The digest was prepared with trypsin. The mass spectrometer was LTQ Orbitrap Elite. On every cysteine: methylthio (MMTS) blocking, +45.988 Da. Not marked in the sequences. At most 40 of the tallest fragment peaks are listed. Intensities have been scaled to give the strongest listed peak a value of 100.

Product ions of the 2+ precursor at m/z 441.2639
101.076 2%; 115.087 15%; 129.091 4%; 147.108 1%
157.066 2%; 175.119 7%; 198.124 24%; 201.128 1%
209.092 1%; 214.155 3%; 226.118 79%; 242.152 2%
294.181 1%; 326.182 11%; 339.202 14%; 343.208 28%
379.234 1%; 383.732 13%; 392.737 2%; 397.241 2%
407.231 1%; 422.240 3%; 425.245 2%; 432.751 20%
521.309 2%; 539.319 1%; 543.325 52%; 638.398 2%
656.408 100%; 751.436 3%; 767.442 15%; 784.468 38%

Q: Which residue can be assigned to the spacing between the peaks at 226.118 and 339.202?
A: Gap 113.084: leucine or isoleucine (L/I), residue mass 113.084.

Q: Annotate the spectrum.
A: 175.119 is y1; 343.208 is y3; 543.325 is y5; 656.408 is y6; 784.468 is y7; 392.737 is y7++; 226.118 is b2; 339.202 is b3; 539.319 is b5; 326.182 is y3-NH3; 638.398 is y6-H2O; 767.442 is y7-NH3; 383.732 is y7-H2O++; 209.092 is b2-NH3; 422.240 is b4-H2O; 521.309 is b5-H2O; 198.124 is a2; 432.751 is precursor-NH3++; 214.155 is int QL-CO; 242.152 is int QL

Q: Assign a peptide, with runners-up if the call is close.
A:
1) PQLTVPAR | confident, 99%

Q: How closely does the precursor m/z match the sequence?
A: Referenced to the computed m/z of 441.2638, the error is +0.2 ppm.

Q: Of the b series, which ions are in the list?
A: b2, b3 and b5.

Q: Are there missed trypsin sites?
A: Missed cleavages: none.

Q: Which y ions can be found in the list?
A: y1, y3, y5, y6 and y7.